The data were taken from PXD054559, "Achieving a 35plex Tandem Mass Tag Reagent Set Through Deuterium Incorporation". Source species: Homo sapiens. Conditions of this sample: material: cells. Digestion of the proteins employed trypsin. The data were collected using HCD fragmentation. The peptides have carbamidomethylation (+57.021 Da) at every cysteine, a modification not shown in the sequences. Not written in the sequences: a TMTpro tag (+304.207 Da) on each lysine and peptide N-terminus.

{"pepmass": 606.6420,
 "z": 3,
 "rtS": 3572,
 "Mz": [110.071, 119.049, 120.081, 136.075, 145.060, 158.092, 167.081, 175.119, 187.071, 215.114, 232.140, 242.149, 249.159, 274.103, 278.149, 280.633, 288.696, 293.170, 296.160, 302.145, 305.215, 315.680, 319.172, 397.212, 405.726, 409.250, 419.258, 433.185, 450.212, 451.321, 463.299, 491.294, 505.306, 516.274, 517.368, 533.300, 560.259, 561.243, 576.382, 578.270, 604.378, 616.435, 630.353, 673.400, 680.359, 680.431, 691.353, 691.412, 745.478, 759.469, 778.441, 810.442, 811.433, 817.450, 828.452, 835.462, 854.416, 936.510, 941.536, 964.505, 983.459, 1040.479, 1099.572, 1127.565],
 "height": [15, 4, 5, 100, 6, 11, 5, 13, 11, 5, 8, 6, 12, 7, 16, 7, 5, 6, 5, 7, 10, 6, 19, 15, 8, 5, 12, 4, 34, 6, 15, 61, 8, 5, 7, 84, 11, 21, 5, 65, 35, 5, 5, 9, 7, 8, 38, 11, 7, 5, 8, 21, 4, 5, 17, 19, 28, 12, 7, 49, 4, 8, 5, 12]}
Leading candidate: WISSGEYIQMSGR
Match probability: 99%
Modified residues: only the fixed ones | Formula: C74[13C]7H125N19[15N]2O24S | Calculated monoisotopic mass: 1816.9103 Da | Precursor error: -3.3 ppm | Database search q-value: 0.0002 | Protein's organism: Homo sapiens
Labelled peaks: 136.075 immonium Y, 145.060 internal SG, 158.092 y1-NH3, 175.119 y1, 187.071 internal GE, 215.114 y2-NH3, 232.140 y2, 242.149 internal IQ, 274.103 internal SGE, 280.633 y5-H2O(2+), 302.145 y3-NH3, 305.215 cleaved tag, 319.172 y3, 433.185 y4-NH3, 450.212 y4, 463.299 a1, 491.294 b1, 560.259 y5-H2O, 561.243 y5-NH3, 576.382 a2, 578.270 y5, 604.378 b2, 673.400 b3-H2O, 691.353 y6, 691.412 b3, 778.441 b4, 817.450 b5-H2O, 835.462 b5, 854.416 y7, 936.510 a6, 964.505 b6, 983.459 y8, 1040.479 y9, 1099.572 a7, 1127.565 b7